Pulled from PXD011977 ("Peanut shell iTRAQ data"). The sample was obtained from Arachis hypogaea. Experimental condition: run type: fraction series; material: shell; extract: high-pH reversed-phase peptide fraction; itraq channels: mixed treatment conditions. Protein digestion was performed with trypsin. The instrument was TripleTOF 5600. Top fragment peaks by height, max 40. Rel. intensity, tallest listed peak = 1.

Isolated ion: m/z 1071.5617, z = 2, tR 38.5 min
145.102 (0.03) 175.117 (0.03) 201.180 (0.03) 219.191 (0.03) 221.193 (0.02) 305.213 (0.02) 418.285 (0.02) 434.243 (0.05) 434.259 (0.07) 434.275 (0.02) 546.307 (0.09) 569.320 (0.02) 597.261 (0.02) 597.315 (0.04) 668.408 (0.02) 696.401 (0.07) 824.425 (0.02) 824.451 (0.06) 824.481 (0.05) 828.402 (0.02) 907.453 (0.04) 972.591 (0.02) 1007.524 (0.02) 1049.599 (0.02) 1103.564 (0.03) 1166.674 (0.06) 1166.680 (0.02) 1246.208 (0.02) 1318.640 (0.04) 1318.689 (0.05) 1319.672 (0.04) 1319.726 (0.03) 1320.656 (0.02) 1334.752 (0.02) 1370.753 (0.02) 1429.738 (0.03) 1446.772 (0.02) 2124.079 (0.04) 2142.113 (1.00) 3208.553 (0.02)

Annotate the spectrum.
175.117 [y1], 305.213 [cleaved tag], 434.259 [b1], 546.307 [y5], 569.320 [a2], 597.315 [b2], 696.401 [b3], 824.451 [b4], 907.453 [y8], 1318.640 [y11]

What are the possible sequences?
1. [+304.2054]-EYVQPQWVFDSVNAR (confidence 0.99)